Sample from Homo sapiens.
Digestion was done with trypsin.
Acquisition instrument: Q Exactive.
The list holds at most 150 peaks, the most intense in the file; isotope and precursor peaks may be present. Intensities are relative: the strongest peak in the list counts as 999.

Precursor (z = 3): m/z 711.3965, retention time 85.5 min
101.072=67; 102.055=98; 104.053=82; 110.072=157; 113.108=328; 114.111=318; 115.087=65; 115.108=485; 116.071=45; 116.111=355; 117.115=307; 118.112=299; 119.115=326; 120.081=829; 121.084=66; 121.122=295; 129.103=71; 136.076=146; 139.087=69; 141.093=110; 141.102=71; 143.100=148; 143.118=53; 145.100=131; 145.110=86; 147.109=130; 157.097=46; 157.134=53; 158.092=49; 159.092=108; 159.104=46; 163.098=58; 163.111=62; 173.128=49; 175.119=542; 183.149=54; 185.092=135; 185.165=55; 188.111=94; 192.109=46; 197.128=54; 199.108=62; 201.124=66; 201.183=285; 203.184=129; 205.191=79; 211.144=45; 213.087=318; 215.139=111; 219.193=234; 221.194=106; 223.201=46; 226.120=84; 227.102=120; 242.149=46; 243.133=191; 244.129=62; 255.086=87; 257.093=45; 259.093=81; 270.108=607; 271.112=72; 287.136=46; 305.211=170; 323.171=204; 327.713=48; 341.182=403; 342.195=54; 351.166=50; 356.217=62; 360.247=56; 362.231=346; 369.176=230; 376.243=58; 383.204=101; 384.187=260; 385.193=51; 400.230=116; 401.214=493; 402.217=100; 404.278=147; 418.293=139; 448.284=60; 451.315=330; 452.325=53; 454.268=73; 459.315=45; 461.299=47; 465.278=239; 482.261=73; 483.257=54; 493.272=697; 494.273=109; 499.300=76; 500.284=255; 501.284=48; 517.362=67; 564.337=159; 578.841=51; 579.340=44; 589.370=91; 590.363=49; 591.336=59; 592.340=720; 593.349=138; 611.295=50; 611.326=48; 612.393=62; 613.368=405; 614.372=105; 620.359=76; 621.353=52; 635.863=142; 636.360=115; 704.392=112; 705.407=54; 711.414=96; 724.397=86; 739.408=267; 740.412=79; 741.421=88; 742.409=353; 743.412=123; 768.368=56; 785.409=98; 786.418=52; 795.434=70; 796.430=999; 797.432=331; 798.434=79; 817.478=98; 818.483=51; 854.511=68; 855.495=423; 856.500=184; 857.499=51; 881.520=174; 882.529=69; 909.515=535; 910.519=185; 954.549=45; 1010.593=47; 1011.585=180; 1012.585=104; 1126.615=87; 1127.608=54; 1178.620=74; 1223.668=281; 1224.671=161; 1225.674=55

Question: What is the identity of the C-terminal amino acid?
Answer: Arginine, symbol R.

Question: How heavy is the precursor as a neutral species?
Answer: The value is 2131.168 Da, the product of (m/z − 1.00728) and 3.

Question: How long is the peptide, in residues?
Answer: 17 amino acid residues.

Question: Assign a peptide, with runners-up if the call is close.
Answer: [iTRAQ8plex]-GMVFGIPDGVLELVPQ[Deamidated]R
Confidence: secure
Other candidates: none close

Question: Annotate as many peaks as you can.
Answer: 796.430 (b5); 592.340 (b3); 493.272 (b2); 270.108 (internal PDG); 175.119 (y1); 909.515 (b6); 401.214 (y3); 115.108 (reporter); 855.495 (y7); 613.368 (y5); 116.111 (reporter); 742.409 (y6); 362.231 (b1); 797.432 (b5 13C); 113.108 (reporter); 119.115 (reporter); 114.111 (reporter); 213.087 (internal PD); 117.115 (reporter); 118.112 (reporter); 121.122 (reporter); 1223.668 (y11); 739.408 (b4); 384.187 (y3-NH3); 500.284 (y4); 465.278 (a2); 369.176 (internal PDGV); 243.133 (internal LE); 910.519 (b6 13C); 856.500 (y7 13C); 1011.585 (y9); 881.520 (a6); 305.211 (tag ion); 1224.671 (y11 13C); 593.349 (b3 13C); 185.092 (internal PD-CO); 743.412 (y6 13C); 227.102 (internal PQ[Deamidated]); 215.139 (internal LE-CO); 494.273 (b2 13C); 614.372 (y5 13C); 1012.585 (y9 13C); 383.204 (y3-H2O); 402.217 (y3 13C); 102.055 (Imm-E); 711.414 (a4); 1126.615 (y10); 724.397 (y6-H2O); 104.053 (Imm-M); 740.412 (b4 13C); 798.434 (b5 13C2); 1178.620 (b9); 482.261 (internal PDGVL); 271.112 (internal PDG 13C); 129.103 (internal GV-CO); 882.529 (a6 13C); 199.108 (internal PQ[Deamidated]-CO); 356.217 (internal LEL); 1225.674 (y11 13C2); 183.149 (internal IP-CO); 483.257 (y4-NH3); 197.128 (internal VP); 385.193 (y3-NH3 13C); 857.499 (y7 13C2); 158.092 (y1-NH3); 501.284 (y4 13C); 157.097 (internal GV); 287.136 (y2-NH3); 211.144 (internal IP); 954.549 (y8)

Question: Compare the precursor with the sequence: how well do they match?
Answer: Theoretical m/z = 711.3957, thus error = +1.1 ppm.

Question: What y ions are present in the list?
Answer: y1, y3, y4, y5, y6, y7, y8, y9, y10 and y11.

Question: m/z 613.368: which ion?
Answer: The peak at m/z 613.368 is y5: the last 5 residues (LVPQR), charge 1+.

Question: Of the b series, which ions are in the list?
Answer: b1, b2, b3, b4, b5, b6 and b9.